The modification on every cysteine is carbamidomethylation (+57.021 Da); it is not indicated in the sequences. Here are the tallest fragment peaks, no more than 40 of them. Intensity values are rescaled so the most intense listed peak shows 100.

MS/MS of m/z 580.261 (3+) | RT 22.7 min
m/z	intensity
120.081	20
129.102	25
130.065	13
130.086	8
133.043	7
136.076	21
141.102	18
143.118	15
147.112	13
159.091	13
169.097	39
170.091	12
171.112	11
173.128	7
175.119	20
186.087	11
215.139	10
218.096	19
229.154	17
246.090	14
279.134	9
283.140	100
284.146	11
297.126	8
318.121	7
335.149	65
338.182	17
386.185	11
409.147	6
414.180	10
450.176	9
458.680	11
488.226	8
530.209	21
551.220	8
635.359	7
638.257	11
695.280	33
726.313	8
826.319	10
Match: KYFLTMEMGSTDCR
Certainty: 99%
Other possibilities: none in contention
Theoretical neutral mass: 1737.7524 Da
Share of listed intensity explained: 32%
Backbone bonds with an ion: 7 of 13
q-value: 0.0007
Protein: Cystatin-M (CST6, Q15828)
Position in protein: 86-99
Species: Homo sapiens
Residues whose order the peaks leave open: K1-E7
Ion assignments: {"120.081": "F immonium", "133.043": "C(cam) immonium", "136.076": "Y immonium", "175.119": "y1", "318.121": "y2-NH3", "335.149": "y2", "450.176": "y3", "551.220": "y4", "635.359": "b5-H2O", "638.257": "y5", "695.280": "y6", "826.319": "y7"}

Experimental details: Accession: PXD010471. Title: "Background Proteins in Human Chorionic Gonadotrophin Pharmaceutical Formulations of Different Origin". The sample comes from Homo sapiens. The study surveys proteins other than human chorionic gonadotrophin in commercial hCG pharmaceutical formulations. Several batches of urine-derived products and one recombinant product were digested and analysed by shotgun proteomics to identify contaminating urinary proteins. Proteolysis: trypsin. Acquired on Q Exactive with HCD.